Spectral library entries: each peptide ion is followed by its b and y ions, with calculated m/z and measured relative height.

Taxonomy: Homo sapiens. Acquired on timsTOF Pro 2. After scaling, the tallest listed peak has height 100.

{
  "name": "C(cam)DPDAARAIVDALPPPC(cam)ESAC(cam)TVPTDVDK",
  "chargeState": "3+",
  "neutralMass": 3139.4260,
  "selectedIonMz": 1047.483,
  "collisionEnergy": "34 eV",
  "m_z": [476.235,535.258,592.772,628.290,674.336,684.832,733.359,830.412,886.895,943.437,970.441,1234.056,1368.658],
  "abundance": [78,71,100,83,78,34,71,37,83,41,27,48,46],
  "assignment": ["y4","b10++","b11++","b12++","y6","b13++","b14++","b16++","y16++","y17++","b9","b23++","b13"]
}

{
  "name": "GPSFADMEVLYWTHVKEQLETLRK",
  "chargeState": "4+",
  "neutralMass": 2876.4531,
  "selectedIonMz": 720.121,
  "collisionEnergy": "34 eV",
  "m_z": [389.182,517.346,575.246,646.388,690.902,741.425,759.472,834.465,835.329,915.997,934.398,972.539,1022.073,1086.594,1245.146],
  "abundance": [50,42,19,29,48,33,33,57,47,100,39,46,66,37,52],
  "assignment": ["b4","y4","b6","y5","y11++","y12++","y6","y13++","b8","y14++","b9","y15++","y16++","y17++","y20++"]
}

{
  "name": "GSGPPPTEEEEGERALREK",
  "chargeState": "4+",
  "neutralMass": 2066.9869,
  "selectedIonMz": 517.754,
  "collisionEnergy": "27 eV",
  "m_z": [396.188,608.818,673.339,737.860,788.384,836.910],
  "abundance": [75,72,92,100,77,84],
  "assignment": ["b5","y10++","y11++","y12++","y13++","y14++"]
}